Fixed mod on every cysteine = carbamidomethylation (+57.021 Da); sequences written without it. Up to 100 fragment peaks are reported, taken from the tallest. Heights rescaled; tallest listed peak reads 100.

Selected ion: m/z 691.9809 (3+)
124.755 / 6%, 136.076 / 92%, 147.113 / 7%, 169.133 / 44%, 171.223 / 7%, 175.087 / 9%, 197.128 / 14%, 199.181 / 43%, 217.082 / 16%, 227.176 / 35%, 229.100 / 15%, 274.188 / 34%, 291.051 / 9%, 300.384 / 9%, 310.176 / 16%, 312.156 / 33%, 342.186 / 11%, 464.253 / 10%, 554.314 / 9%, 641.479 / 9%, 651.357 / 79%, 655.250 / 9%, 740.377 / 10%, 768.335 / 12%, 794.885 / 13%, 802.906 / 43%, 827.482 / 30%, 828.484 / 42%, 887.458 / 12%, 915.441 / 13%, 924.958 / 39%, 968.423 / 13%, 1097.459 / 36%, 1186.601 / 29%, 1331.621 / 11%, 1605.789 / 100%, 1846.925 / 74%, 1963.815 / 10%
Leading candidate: DECLHLAEEYYPMIYK
Conf.: 99%
Modified residues: only the fixed ones
Formula: C94H136N20O29S2
Mass error: -0.7 ppm
Cleavages seen: 8 of 15
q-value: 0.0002
Protein: Pulmonary surfactant-associated protein B (LOC113497828, A0A7E5VYH6)
Protein's organism: Trichoplusia ni
Order not fixed by the main ion series: D1-E2, C3-H5, A7-E8, P12-I14
Explained peaks:
147.113 → y1
310.176 → y2
651.357 → y5
915.441 → y14^2+
655.250 → b5
768.335 → b6
968.423 → b8
1097.459 → b9
217.082 → a2
342.186 → int. PMI
136.076 → imm(Y)

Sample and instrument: Species in the dataset: Spodoptera frugiperda and Trichoplusia ni. Experimental condition: strain: High Five; material: cells; extract: tryptic peptides, high pH reversed-phase prefractionated; method: MaxQuant Andromeda peak list, HCD FTMS. Digested with trypsin. Where isotope peaks gave a fragment's charge, it was converted to its singly charged m/z.